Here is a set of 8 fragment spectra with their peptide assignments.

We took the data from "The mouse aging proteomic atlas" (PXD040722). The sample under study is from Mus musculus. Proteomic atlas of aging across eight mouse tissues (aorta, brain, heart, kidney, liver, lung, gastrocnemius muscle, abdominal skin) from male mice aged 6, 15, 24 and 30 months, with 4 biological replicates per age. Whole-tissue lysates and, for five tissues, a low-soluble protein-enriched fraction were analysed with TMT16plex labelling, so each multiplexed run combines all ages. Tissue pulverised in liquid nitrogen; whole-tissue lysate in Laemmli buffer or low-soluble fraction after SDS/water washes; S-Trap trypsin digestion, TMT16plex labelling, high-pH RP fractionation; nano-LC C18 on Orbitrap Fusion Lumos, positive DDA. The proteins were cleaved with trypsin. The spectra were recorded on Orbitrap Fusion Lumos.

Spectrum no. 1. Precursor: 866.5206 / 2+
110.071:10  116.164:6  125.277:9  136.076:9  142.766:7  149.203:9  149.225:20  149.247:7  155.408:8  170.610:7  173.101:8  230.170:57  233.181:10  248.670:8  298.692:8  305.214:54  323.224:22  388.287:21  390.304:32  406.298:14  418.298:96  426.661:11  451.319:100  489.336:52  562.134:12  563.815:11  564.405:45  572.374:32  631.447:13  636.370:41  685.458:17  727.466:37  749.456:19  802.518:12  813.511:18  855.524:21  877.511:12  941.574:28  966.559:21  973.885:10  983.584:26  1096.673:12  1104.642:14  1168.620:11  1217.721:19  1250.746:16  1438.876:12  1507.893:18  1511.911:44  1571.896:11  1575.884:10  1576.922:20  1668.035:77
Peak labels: y1 = 451.319 | y2 = 564.405 | y3 = 727.466 | y4 = 855.524 | y5 = 983.584 | y6 = 1096.673 | b1 = 418.298 | b2 = 489.336 | b3 = 636.370 | b4 = 749.456 | b5 = 877.511 | y5-NH3 = 966.559 | y8-CH4SO = 1250.746 | b3-CH4SO = 572.374 | b4-CH4SO = 685.458 | b5-CH4SO = 813.511 | b6-CH4SO = 941.574 | b7-CH4SO = 1104.642 | b8-CH4SO = 1217.721 | a1 = 390.304 | Y immonium = 136.076 | tag ion = 305.214
Sequences that fit:
* (+304.21)-LAM(+15.99)IQQYLK(+304.21)	secure

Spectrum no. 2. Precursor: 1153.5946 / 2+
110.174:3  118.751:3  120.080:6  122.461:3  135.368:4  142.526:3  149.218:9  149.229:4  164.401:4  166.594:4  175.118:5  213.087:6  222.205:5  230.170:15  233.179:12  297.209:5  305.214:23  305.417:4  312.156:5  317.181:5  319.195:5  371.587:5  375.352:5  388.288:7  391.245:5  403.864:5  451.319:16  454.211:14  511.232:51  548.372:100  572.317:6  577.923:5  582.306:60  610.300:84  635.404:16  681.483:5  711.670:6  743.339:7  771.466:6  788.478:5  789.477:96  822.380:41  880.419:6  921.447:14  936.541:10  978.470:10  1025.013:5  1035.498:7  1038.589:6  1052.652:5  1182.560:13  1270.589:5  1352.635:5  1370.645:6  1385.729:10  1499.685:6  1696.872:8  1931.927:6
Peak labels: y1 = 451.319 | y2 = 548.372 | y3 = 635.404 | y5 = 789.477 | y6 = 936.541 | y11 = 1385.729 | y14 = 1696.872 | b1 = 454.211 | b2 = 511.232 | b3 = 610.300 | b5 = 822.380 | b6 = 921.447 | b7 = 978.470 | b8 = 1035.498 | b9 = 1182.560 | b11 = 1370.645 | y5-H2O = 771.466 | b11-H2O = 1352.635 | b12-H2O = 1499.685 | a3 = 582.306 | internal PD = 213.087 | internal VPD = 312.156 | F immonium = 120.080 | tag ion = 305.214
Sequences that fit:
* [+304.2071]-C[+45.9877]GVPDVGGFSTFPGSPK[+304.2071]	probable

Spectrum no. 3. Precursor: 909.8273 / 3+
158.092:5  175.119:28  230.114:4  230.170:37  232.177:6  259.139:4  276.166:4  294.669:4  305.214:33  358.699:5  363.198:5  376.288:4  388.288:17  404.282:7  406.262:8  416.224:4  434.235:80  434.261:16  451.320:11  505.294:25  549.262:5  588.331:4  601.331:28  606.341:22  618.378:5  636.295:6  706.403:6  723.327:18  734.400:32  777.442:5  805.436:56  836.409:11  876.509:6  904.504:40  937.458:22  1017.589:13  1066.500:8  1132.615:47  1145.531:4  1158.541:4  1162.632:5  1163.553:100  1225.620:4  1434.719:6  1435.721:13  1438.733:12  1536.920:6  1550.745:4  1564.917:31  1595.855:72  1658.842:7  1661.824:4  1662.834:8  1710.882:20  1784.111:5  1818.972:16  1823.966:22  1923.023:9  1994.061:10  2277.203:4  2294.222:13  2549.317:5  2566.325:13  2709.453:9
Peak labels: y1 = 175.119 | y2 = 276.166 | y3 = 363.198 | y4 = 434.235 | y5 = 549.262 | y6 = 636.295 | y7 = 723.327 | y8 = 836.409 | y9 = 937.458 | y10 = 1066.500 | y11 = 1163.553 | y12 = 1595.855 | y13 = 1710.882 | y14 = 1823.966 | y15 = 1923.023 | y16 = 1994.061 | b1 = 434.261 | b2 = 505.294 | b3 = 606.341 | b4 = 734.400 | b5 = 805.436 | b6 = 904.504 | b7 = 1017.589 | b8 = 1132.615 | b9 = 1564.917 | b16 = 2294.222 | y1-NH3 = 158.092 | y2-NH3 = 259.139 | y4-H2O = 416.224 | b3-H2O = 588.331 | b16-NH3 = 2277.203 | a1 = 406.262 | a4 = 706.403 | a5 = 777.442 | a6 = 876.509 | a9 = 1536.920 | internal TQ = 230.114 | tag ion = 305.214
Sequences that fit:
* (+304.21)-EATQAVLDK(+304.21)PETLSSDASTR	secure

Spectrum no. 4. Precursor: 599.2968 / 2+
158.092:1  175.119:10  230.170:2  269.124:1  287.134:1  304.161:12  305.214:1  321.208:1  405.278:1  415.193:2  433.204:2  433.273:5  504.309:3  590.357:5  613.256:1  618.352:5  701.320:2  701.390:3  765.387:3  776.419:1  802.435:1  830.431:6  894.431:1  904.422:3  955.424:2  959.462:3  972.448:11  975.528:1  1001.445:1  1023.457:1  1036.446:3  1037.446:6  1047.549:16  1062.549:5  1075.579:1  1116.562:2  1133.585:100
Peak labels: y1 = 175.119 | y2 = 304.161 | y3 = 433.204 | b1 = 433.273 | b2 = 504.309 | b3 = 618.352 | b4 = 765.387 | b5 = 894.431 | y1-NH3 = 158.092 | y2-NH3 = 287.134 | y3-H2O = 415.193 | y6-CH4SO = 701.320 | b4-CH4SO = 701.390 | b5-CH4SO = 830.431 | a1 = 405.278 | a3 = 590.357 | tag ion = 305.214
Sequences that fit:
* (+304.21)-QANM(+15.99)EER	secure

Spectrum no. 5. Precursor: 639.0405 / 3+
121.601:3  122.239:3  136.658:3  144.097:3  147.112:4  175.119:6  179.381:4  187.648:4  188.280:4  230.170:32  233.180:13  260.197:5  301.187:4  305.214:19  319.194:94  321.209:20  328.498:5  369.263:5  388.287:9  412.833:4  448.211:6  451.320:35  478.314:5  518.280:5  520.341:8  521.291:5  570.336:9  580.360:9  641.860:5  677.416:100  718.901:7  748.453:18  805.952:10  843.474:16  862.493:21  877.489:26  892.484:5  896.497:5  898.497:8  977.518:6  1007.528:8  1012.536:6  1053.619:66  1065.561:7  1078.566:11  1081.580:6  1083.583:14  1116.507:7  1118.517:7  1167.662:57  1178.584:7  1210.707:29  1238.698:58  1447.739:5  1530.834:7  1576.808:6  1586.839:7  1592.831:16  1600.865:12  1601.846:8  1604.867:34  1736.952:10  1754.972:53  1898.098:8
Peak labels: y1 = 451.320 | y2 = 580.360 | y3 = 677.416 | y4 = 748.453 | y5 = 862.493 | y6 = 977.518 | b1++ = 369.263 | b4 = 1053.619 | b5 = 1167.662 | b6 = 1238.698 | a6 = 1210.707 | tag ion = 305.214
Sequences that fit:
* (+304.21)-K(+304.21)NSDNAPEK(+304.21)	secure

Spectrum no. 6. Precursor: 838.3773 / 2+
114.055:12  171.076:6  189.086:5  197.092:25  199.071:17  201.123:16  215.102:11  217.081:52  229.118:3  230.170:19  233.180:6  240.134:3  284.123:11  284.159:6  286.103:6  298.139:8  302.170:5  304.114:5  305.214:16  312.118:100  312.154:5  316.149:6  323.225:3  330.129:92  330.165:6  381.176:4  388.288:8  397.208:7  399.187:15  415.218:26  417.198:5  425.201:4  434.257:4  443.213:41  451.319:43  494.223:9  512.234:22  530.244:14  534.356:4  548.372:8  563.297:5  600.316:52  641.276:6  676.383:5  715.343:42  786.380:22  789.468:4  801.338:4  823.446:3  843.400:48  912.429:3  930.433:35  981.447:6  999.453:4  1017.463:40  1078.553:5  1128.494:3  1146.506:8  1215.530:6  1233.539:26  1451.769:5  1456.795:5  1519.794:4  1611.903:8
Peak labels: y1 = 451.319 | y2 = 600.316 | y3 = 715.343 | y4 = 786.380 | y5 = 843.400 | y6 = 930.433 | y7 = 1017.463 | y8 = 1146.506 | y9 = 1233.539 | b1 = 114.055 | b2 = 215.102 | b3 = 330.129 | b4 = 443.213 | b5 = 530.244 | y6-H2O = 912.429 | y7-H2O = 999.453 | y8-H2O = 1128.494 | y9-H2O = 1215.530 | b2-H2O = 197.092 | b3-H2O = 312.118 | b4-H2O = 425.201 | b5-H2O = 512.234 | b6-H2O = 641.276 | a4 = 415.218 | internal TD-CO = 189.086 | internal TD-H2O = 199.071 | internal IS = 201.123 | internal TD = 217.081 | internal DI = 229.118 | internal SES-H2O = 286.103 | internal DIS-H2O = 298.139 | internal SES = 304.114 | internal TDI-H2O = 312.154 | internal DIS = 316.149 | internal TDI = 330.165 | internal TDIS = 417.198 | tag ion = 305.214
Sequences that fit:
* [+42.0106]-ATDISESSGADC[+45.9877]K[+304.2071]	probable

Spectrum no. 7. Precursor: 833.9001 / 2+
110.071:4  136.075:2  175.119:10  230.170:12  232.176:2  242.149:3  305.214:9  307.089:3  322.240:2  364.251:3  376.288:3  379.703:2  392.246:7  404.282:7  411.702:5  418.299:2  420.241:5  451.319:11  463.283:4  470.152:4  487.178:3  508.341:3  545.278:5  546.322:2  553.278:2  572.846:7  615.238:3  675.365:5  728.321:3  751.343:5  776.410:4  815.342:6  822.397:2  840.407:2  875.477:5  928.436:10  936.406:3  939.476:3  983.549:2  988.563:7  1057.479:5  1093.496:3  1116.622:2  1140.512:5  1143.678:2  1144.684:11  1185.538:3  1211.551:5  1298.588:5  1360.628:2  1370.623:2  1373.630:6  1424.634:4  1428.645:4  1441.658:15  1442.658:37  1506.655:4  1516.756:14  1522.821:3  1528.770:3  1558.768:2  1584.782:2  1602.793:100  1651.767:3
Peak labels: y1 = 175.119 | y3 = 487.178 | y4 = 615.238 | y5 = 728.321 | y7 = 928.436 | y8 = 1057.479 | b1 = 392.246 | b2 = 463.283 | b5 = 840.407 | b6 = 939.476 | y2-NH3 = 307.089 | y3-NH3 = 470.152 | y9-CH4SO = 1140.512 | y10-CH4SO = 1211.551 | b3-CH4SO = 546.322 | b4-CH4SO = 675.365 | b5-CH4SO = 776.410 | b5-H2O = 822.397 | b6-CH4SO = 875.477 | b7-CH4SO = 988.563 | b8-CH4SO = 1116.622 | a1 = 364.251 | Y immonium = 136.075 | tag ion = 305.214
Sequences that fit:
* [+304.2071]-SAM[+15.9949]ETVLQYC[+45.9877]R	probable

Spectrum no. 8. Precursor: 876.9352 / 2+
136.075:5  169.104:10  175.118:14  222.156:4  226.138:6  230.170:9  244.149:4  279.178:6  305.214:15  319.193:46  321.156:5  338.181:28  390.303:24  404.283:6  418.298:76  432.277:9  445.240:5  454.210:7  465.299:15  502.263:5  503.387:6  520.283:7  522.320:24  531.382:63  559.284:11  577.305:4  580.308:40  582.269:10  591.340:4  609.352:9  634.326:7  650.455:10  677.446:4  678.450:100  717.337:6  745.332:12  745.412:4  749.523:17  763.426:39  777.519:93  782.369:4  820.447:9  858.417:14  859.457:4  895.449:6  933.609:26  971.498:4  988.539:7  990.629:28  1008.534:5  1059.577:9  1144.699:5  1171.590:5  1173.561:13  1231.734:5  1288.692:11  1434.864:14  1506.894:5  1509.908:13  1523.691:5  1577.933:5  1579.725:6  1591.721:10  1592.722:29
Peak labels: y1 = 175.118 | y2 = 338.181 | y4 = 580.308 | y6 = 782.369 | y7 = 895.449 | y8 = 1008.534 | y9 = 1171.590 | b1 = 454.210 | b2 = 582.269 | b3 = 745.332 | b4 = 858.417 | b5 = 971.498 | b7 = 1173.561 | y2-NH3 = 321.156 | a3 = 717.337 | Y immonium = 136.075 | tag ion = 305.214
Sequences that fit:
* [+304.2071]-C[+45.9877]QYILSDLEYR	probable